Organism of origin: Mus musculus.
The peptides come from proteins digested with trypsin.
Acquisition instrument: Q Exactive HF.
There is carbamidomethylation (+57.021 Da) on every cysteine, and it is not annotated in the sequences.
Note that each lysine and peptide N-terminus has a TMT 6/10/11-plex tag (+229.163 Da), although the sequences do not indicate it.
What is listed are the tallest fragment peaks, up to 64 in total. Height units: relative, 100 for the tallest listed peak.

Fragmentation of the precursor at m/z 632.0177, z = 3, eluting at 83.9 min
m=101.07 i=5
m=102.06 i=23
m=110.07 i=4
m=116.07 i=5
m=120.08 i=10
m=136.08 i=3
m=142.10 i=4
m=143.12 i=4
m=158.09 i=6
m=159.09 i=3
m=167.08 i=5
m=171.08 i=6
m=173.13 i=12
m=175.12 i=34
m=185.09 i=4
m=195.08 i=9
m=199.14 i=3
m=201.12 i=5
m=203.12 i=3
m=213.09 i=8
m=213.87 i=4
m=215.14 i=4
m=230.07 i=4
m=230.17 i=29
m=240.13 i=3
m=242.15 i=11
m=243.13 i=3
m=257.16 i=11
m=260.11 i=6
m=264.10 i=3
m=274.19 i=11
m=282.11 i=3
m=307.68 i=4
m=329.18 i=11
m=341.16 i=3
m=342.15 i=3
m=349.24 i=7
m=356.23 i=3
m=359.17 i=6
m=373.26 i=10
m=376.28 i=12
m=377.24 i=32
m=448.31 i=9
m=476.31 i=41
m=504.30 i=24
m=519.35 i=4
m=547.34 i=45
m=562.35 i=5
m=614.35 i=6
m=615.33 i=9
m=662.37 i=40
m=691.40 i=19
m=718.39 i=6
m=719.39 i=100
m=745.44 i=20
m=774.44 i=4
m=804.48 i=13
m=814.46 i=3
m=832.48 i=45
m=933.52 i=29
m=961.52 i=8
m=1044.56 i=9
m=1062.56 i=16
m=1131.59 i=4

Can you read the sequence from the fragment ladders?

Precursor m/z = 632.0177, charge = 3+, neutral mass = 1893.031 Da.

y ladder, starting at 19.018 for water plus a proton, read from the C-terminus:
y1 175.12: +156.10 = R
y2 274.19: +99.07 = V
y3 373.26: +99.07 = V
y4 504.30: +131.04 = M
y6 745.44: +241.14 = possibly L/I + Q
y8 933.52: +188.08 = possibly G + M, or S + T
Whole peptide (MH+) minus the last y ion: 960.52 = a gap, left open

b series read N-terminus first; origin at a proton (1.007):
b1 377.24: +376.23 = F with the terminal +229.16
b2 476.31: +99.07 = V
b3 547.34: +71.03 = A
b4 662.37: +115.03 = tentatively D
b5 719.39: +57.02 = G
b6 832.48: +113.09 = L/I
b7 961.52: +129.04 = E
b8 1062.56: +101.04 = T

Between the cleavages of b 1062.56 and y 745.44, by the precursor mass: 87.05 = S

From these steps alone: FVA[115.03]GLETS[241.14]MVVR. Read L as L or I.

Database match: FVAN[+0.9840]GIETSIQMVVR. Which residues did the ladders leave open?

N[+0.9840] weighs 115.027, for the gap of 115.03.
IQ weighs 241.143, for the gap of 241.14.
Its calculated mass is 1893.023 Da, and the precursor gives 1893.031.

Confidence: high
Labelled peaks: y1+ at 175.12; y2+ at 274.19; y3+ at 373.26; y4+ at 504.30; y6+ at 745.44; y8+ at 933.52; b1+ at 377.24; b2+ at 476.31; b3+ at 547.34; b4+ at 662.37; b5+ at 719.39; b6+ at 832.48; b7+ at 961.52; b8+ at 1062.56; y1-NH3+ at 158.09; y2-NH3+ at 257.16; y3-NH3+ at 356.23; y5-NH3+ at 615.33; b6-H2O+ at 814.46; b8-H2O+ at 1044.56; b9-H2O+ at 1131.59; a1+ at 349.24; a2+ at 448.31; a3+ at 519.35; a5+ at 691.40; a6+ at 804.48; int SI-CO at 173.13; int VV at 199.14; int SI at 201.12; int IE-CO at 215.14; int IQ at 242.15; int IE at 243.13; int QM at 260.11; int SIQ at 329.18; int QMV at 359.17; immonium Q at 101.07; immonium E at 102.06; immonium F at 120.08; cleaved tag at 230.17